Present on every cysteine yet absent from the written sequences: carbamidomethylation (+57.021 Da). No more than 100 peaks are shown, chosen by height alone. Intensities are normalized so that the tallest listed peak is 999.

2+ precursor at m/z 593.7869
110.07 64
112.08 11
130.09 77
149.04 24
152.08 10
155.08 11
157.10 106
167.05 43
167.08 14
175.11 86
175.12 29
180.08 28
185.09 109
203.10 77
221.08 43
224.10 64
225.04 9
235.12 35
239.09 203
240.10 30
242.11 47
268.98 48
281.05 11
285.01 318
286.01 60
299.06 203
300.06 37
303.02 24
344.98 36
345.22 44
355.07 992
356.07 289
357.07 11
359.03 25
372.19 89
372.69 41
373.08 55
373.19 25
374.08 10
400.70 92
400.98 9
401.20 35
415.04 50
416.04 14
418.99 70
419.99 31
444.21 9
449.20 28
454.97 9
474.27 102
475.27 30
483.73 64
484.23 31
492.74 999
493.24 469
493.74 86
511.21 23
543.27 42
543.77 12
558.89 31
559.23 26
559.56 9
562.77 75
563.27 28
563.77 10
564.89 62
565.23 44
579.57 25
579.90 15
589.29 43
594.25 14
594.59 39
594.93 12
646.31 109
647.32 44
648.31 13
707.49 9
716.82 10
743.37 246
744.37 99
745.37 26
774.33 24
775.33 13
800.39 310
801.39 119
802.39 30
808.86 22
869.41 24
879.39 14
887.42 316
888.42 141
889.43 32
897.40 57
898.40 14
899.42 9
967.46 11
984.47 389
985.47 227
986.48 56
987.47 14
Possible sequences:
1. TTPSGPGDEVAR, probability 99%
Modifications: none
Chemical formula: C48H79N15O20
Precursor error: -2.8 ppm
Backbone bonds with an ion: 10 of 11
Source protein: Arfaptin-2 (ARFIP2, P53365)
Measured neutral mass: 1185.559 Da
Marked peaks: 175.12 -> y1, 345.22 -> y3, 474.27 -> y4, 589.29 -> y5, 646.31 -> y6, 743.37 -> y7, 372.19 -> y7^2+, 800.39 -> y8, 400.70 -> y8^2+, 887.42 -> y9, 984.47 -> y10, 492.74 -> y10^2+, 543.27 -> y11^2+, 203.10 -> b2, 444.21 -> b5, 869.41 -> y9-18, 483.73 -> y10-18^2+, 185.09 -> b2-18, 175.11 -> a2, 155.08 -> internal GP, 224.10 -> internal PSG-18, 242.11 -> internal PSG, 511.21 -> internal PSGPGD, 372.69 -> y7^2+ iso1, 373.19 -> y7^2+ iso2, 401.20 -> y8^2+ iso1, 475.27 -> y4 iso1, 484.23 -> y10-18^2+ iso1, 493.24 -> y10^2+ iso1, 493.74 -> y10^2+ iso2, 543.77 -> y11^2+ iso1, 647.32 -> y6 iso1, 744.37 -> y7 iso1, 745.37 -> y7 iso2, 801.39 -> y8 iso1, 802.39 -> y8 iso2, 888.42 -> y9 iso1, 889.43 -> y9 iso2, 985.47 -> y10 iso1, 986.48 -> y10 iso2, 987.47 -> y10 iso3

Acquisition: Source species: Homo sapiens. MS2 fragmentation method: HCD.